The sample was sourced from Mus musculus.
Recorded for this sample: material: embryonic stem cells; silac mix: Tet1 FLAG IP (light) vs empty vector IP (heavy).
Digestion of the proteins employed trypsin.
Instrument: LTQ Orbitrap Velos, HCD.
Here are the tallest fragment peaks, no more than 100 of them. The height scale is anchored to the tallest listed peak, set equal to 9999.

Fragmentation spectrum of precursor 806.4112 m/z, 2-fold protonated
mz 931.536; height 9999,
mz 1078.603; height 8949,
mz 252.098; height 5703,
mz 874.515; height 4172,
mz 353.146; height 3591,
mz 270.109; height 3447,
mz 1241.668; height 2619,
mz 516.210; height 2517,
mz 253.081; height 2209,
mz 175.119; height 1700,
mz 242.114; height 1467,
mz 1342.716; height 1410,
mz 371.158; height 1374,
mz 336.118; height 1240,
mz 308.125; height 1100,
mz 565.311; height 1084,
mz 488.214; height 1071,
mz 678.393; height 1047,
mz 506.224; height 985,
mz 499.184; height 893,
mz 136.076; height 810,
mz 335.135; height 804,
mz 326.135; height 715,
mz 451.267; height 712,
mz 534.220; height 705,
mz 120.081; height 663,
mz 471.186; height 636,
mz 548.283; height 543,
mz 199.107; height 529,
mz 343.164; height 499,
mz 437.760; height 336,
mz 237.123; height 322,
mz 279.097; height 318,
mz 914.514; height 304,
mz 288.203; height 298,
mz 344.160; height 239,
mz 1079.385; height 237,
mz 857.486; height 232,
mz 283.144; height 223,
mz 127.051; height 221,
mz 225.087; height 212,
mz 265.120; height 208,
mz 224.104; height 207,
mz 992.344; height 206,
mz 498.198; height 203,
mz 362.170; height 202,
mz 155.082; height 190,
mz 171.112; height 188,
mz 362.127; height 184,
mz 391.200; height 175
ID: (+57.02)-DPTYFGPVLNYLR - 55%; D(+57.02)PTYFGPVLNYLR - 15%; none of these - 30%
Positional isomers that this scan does not fully resolve.
Explained peaks (top candidate): Imm-F 120.081 | Imm-Y 136.076 | int GP 155.082 | int PT-CO 171.112 | y1 175.119 | int PT 199.107 | int TY-CO 237.123 | a2 242.114 | b2-H2O 252.098 | int TY 265.120 | b2 270.109 | y2 288.203 | a3 343.164 | int PTY-H2O 344.160 | b3-H2O 353.146 | int PTY 362.170 | b3 371.158 | int LNY 391.200 | y7(2+) 437.760 | y3 451.267 | a4 506.224 | b4-H2O 516.210 | b4 534.220 | y4-NH3 548.283 | y4 565.311 | y5 678.393 | y7-NH3 857.486 | y7 874.515 | y8-NH3 914.514 | y8 931.536 | y9 1078.603 | y10 1241.668 | y11 1342.716